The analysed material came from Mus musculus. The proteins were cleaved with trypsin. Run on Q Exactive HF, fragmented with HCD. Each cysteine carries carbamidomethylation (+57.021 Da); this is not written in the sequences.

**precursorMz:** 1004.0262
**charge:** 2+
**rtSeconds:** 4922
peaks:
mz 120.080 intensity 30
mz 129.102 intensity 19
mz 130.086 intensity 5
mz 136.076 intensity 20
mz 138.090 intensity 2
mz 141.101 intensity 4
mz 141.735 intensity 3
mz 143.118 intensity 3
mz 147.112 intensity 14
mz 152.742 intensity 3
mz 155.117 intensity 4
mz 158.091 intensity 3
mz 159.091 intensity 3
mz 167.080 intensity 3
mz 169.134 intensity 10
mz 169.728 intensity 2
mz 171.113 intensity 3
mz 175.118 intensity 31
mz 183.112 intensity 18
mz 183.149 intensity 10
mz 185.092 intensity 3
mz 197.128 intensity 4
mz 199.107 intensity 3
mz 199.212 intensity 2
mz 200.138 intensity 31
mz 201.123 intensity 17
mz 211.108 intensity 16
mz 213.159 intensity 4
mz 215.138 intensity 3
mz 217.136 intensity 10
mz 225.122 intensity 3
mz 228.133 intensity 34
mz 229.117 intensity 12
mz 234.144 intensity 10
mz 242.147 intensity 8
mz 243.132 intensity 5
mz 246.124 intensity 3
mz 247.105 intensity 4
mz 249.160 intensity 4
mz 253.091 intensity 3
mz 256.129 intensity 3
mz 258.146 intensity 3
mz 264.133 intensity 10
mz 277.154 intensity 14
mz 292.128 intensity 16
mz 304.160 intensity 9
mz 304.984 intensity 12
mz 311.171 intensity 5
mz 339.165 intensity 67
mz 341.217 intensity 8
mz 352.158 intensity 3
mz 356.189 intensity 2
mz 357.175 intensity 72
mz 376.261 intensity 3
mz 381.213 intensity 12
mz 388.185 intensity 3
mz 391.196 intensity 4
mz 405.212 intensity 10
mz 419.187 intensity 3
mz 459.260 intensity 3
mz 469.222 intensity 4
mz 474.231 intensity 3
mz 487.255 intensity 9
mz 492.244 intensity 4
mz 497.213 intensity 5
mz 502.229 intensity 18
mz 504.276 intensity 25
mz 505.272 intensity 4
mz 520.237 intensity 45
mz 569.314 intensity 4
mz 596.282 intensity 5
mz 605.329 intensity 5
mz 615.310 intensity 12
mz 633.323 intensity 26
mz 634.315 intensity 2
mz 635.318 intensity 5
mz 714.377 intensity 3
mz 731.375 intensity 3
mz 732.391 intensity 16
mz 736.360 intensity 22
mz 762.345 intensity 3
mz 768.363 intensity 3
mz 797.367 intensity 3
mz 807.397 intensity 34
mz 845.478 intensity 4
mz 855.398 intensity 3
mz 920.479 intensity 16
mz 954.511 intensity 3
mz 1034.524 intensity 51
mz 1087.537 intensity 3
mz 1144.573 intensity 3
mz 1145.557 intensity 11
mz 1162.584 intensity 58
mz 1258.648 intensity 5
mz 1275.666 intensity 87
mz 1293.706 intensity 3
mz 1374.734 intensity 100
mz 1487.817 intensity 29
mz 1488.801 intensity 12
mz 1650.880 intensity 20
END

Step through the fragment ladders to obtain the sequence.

Neutral precursor mass: 2006.038 Da, from m/z 1004.0262 at charge 2+.

y series, reading in from the C-terminus, initial value water plus a proton (19.018):
y1 175.118: +156.100 = R
y2 304.160: +129.042 = E
y4 504.276: +200.116 = a gap (could be L/I + S, or T + V, in either order)
y5 635.318: +131.042 = M
y6 736.360: +101.042 = T
y7 807.397: +71.037 = A
y8 920.479: +113.082 = L/I
y9 1034.524: +114.045 = N
y10 1162.584: +128.060 = Q
y11 1275.666: +113.082 = L/I
y12 1374.734: +99.068 = V
y13 1487.817: +113.083 = L/I
y14 1650.880: +163.063 = Y
Beyond the last y ion, up to the whole peptide (MH+): 356.17 = an unresolved gap

Beginning at a proton (1.007), read the b ions from the N-terminus:
b2 229.117: +228.110 = a gap (could be D + L/I, or E + V, or M + P, in either order)
b3 357.175: +128.058 = Q
b4 520.237: +163.062 = Y
b5 633.323: +113.086 = L/I
b6 732.391: +99.068 = V
b7 845.478: +113.087 = L/I

Putting the steps together: [228.110 Da]QYLVLQNLATM[200.116 Da]ER. This is not a full sequence. L is written for L/I.

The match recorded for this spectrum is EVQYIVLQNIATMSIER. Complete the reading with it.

228.110 Da is EV, whose residues add up to 228.111.
200.116 Da is SI, whose residues add up to 200.116.
Calculated mass 2006.051 Da; observed 2006.038 Da.

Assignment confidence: 0.99
Annotated peaks: y1+ at 175.118 | y2+ at 304.160 | y4+ at 504.276 | y5+ at 635.318 | y6+ at 736.360 | y7+ at 807.397 | y8+ at 920.479 | y9+ at 1034.524 | y10+ at 1162.584 | y11+ at 1275.666 | y12+ at 1374.734 | y13+ at 1487.817 | y14+ at 1650.880 | b2+ at 229.117 | b3+ at 357.175 | b4+ at 520.237 | b5+ at 633.323 | b6+ at 732.391 | b7+ at 845.478 | y1-NH3+ at 158.091 | y10-H2O+ at 1144.573 | y10-NH3+ at 1145.557 | y11-NH3+ at 1258.648 | b2-H2O+ at 211.108 | b3-H2O+ at 339.165 | b4-H2O+ at 502.229 | b5-H2O+ at 615.310 | b6-H2O+ at 714.377 | a2+ at 201.123 | a4+ at 492.244 | a5+ at 605.329 | VQ-CO internal at 200.138 | IV internal at 213.159 | IE-CO internal at 215.138 | IE-H2O internal at 225.122 | VQ internal at 228.133 | LQ internal at 242.147 | IE internal at 243.132 | YI-CO internal at 249.160 | QY-CO internal at 264.133 | YI internal at 277.154 | QY internal at 292.128 | VLQ internal at 341.217 | LQN internal at 356.189 | VQY internal at 391.196 | QYI internal at 405.212 | Imm-Y at 136.076